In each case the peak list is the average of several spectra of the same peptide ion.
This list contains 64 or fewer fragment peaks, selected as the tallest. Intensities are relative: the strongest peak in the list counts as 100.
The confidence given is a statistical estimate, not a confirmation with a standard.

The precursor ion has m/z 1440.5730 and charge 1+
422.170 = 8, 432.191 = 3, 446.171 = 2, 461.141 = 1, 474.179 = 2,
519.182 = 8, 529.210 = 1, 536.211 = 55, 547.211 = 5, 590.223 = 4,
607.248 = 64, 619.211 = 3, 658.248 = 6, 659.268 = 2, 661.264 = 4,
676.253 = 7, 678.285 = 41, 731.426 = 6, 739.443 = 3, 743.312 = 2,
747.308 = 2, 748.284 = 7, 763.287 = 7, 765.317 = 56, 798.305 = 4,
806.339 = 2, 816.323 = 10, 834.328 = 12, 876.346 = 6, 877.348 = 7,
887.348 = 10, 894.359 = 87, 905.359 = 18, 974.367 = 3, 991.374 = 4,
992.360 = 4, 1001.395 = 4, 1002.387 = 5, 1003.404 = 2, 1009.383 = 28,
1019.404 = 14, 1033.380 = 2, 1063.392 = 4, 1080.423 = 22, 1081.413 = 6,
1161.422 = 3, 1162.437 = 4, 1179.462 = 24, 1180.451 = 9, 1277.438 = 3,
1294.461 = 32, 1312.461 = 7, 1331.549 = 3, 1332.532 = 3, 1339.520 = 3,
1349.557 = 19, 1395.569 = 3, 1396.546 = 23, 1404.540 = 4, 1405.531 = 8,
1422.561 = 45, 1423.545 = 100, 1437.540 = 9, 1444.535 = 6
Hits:
1) TC(cam)VADESAANC(cam)DK, very high
Molecular formula: C54H89N17O25S2
Matched intensity: 81%
Backbone bonds with an ion: 10 of 12
Taxon: Mus musculus
Identified fragments:
y3: 422.170
b4: 432.191
int C(cam)VAD: 446.171
int ANC(cam)D: 461.141
y4: 536.211
b5: 547.211
y5: 607.248
b6-H2O: 658.248
y6-NH3: 661.264
b6: 676.253
y6: 678.285
y7-H2O: 747.308
y7-NH3: 748.284
b7: 763.287
y7: 765.317
a8: 806.339
b8-H2O: 816.323
b8: 834.328
y8-H2O: 876.346
b9-H2O: 887.348
y8: 894.359
b9: 905.359
y9-H2O: 991.374
y9-NH3: 992.360
b10-H2O: 1001.395
b10-NH3: 1002.387
b10-NH3 iso1: 1003.404
y9: 1009.383
b10: 1019.404
y10-NH3: 1063.392
y10: 1080.423
y10 iso1: 1081.413
b11-H2O: 1161.422
b11-H2O iso1: 1162.437
b12-NH3: 1277.438
b12: 1294.461
y12: 1339.520
prec-H2O: 1422.561
prec-NH3: 1423.545

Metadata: Organism(s): Mus musculus. Dissociation method: HCD.